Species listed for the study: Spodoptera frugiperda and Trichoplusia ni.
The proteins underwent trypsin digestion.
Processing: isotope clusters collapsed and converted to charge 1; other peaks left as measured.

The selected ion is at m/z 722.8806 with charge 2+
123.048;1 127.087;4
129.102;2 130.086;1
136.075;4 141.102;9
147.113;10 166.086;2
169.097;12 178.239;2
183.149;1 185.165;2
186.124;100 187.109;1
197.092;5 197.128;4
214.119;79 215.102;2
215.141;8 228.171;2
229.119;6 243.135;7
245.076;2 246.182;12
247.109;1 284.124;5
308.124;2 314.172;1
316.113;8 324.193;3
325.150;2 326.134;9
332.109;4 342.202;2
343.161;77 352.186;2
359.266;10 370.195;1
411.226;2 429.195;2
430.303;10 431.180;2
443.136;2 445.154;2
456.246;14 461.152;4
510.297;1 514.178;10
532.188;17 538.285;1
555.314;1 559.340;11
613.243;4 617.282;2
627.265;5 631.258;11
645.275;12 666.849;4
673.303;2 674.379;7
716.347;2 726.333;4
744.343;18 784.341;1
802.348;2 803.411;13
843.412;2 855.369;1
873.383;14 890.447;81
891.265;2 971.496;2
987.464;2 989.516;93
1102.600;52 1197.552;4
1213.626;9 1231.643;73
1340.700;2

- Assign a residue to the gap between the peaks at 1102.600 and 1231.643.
  gap=129.043; residue=glutamate (E); residue mass=129.043

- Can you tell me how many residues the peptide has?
  It has 13 residues.

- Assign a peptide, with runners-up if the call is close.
  NVEIVSEDEAIVK - confident

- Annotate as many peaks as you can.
  186.124 (a2) | 989.516 (y9) | 890.447 (y8) | 214.119 (b2) | 343.161 (b3) | 1231.643 (y11) | 1102.600 (y10) | 456.246 (b4) | 803.411 (y7) | 246.182 (y2) | 169.097 (internal VS-H2O) | 559.340 (y5) | 147.113 (y1) | 359.266 (y3) | 430.303 (y4) | 326.134 (b3-NH3) | 1213.626 (y11-H2O) | 316.113 (internal DEA) | 215.141 (internal EI-CO) | 674.379 (y6) | 243.135 (internal EI) | 229.119 (internal VE) | 197.092 (b2-NH3) | 332.109 (internal SED) | 461.152 (internal SEDE) | 324.193 (internal VEI-H2O) | 429.195 (internal DEAI) | 431.180 (internal VSED) | 445.154 (internal EDEA) | 342.202 (internal VEI) | 325.150 (b3-H2O) | 245.076 (internal ED) | 129.102 (y1-H2O) | 228.171 (y2-H2O) | 187.109 (internal VS) | 555.314 (b5) | 314.172 (internal EAI) | 538.285 (b5-NH3) | 130.086 (y1-NH3)

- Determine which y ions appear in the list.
  y1, y2, y3, y4, y5, y6, y7, y8, y9, y10 and y11.

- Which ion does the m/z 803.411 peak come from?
  The m/z 803.411 peak is y7, meaning the last 7 residues (EDEAIVK), charge 1+.

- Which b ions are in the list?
  b2, b3, b4 and b5.

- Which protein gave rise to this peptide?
  Protein KTI12 homolog (LOC113504227, A0A7E5WND8, Trichoplusia ni), residues 32 to 44.